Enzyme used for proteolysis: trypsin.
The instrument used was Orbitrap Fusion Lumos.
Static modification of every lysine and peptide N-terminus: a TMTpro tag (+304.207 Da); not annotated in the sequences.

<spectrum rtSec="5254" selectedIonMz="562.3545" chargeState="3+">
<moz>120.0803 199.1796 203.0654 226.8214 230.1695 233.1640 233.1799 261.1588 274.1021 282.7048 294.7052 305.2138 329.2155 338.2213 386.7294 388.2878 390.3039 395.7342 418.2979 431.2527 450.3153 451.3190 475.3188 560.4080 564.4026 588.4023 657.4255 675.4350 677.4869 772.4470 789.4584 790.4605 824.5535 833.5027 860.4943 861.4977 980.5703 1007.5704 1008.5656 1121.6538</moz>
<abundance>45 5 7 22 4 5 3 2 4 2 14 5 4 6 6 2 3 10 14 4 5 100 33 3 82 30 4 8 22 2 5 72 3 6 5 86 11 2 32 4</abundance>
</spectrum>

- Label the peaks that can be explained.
  451.3190 is y(1) | 564.4026 is y(2) | 282.7048 is y(2)++ | 677.4869 is y(3) | 824.5535 is y(4) | 418.2979 is b(1) | 475.3188 is b(2) | 588.4023 is b(3) | 675.4350 is b(4) | 790.4605 is b(5) | 861.4977 is b(6) | 1008.5656 is b(7) | 1121.6538 is b(8) | 657.4255 is b(4)-H2O | 772.4470 is b(5)-H2O | 390.3039 is a(1) | 560.4080 is a(3) | 833.5027 is a(6) | 980.5703 is a(7) | 203.0654 is int SD | 233.1640 is int FL-CO | 261.1588 is int FL | 274.1021 is int SDA | 120.0803 is F immonium | 305.2138 is intact tag

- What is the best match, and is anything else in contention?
  LGLSDAFLIK, 99%

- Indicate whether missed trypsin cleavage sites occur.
  No.